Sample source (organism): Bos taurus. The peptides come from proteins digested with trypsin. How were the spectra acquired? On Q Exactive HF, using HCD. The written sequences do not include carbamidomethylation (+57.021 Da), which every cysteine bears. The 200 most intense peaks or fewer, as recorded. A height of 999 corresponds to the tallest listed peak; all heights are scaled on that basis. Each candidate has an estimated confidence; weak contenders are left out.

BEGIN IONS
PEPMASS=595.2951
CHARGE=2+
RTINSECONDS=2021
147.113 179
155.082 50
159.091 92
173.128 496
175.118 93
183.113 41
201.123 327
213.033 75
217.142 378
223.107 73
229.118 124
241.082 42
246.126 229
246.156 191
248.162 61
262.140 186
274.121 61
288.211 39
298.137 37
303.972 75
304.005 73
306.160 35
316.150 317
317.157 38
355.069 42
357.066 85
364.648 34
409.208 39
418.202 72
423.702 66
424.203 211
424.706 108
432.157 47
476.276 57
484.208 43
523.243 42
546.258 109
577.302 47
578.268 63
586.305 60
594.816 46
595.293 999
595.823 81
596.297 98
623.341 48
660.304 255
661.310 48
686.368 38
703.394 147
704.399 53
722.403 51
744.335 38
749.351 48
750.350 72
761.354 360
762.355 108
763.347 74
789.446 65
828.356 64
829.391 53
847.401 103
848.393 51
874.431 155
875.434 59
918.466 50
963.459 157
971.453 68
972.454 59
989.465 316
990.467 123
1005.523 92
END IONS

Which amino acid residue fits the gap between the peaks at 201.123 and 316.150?
The interval measures 115.027 and matches aspartate (D), residue mass 115.027.

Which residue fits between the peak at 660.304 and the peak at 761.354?
Delta = 101.050; match: threonine (T) (residue mass 101.048).

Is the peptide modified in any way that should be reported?
No modifications to list.

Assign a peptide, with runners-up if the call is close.
SLDLTNQGDAR [0.99]

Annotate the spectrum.
| m/z | ion |
|---|---|
| 173.128 | a2 |
| 175.118 | y1 |
| 183.113 | b2-H2O |
| 201.123 | b2 |
| 229.118 | internal LD |
| 246.156 | y2 |
| 298.137 | b3-H2O |
| 316.150 | b3 |
| 317.157 | b3 M+1 |
| 418.202 | y4 |
| 546.258 | y5 |
| 595.293 | precursor 2+ |
| 660.304 | y6 |
| 661.310 | y6 M+1 |
| 744.335 | y7-NH3 |
| 761.354 | y7 |
| 762.355 | y7 M+1 |
| 829.391 | b8 |
| 874.431 | y8 |
| 875.434 | y8 M+1 |
| 971.453 | y9-H2O |
| 972.454 | y9-H2O M+1 |
| 989.465 | y9 |
| 990.467 | y9 M+1 |

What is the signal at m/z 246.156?
m/z 246.156 is y2: the last 2 residues (AR), charge 1+.

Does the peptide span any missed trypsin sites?
Missed cleavages: none.

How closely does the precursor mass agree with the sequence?
Calculation gives m/z 595.2940, hence an error of +1.8 ppm.

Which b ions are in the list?
b2, b3 and b8.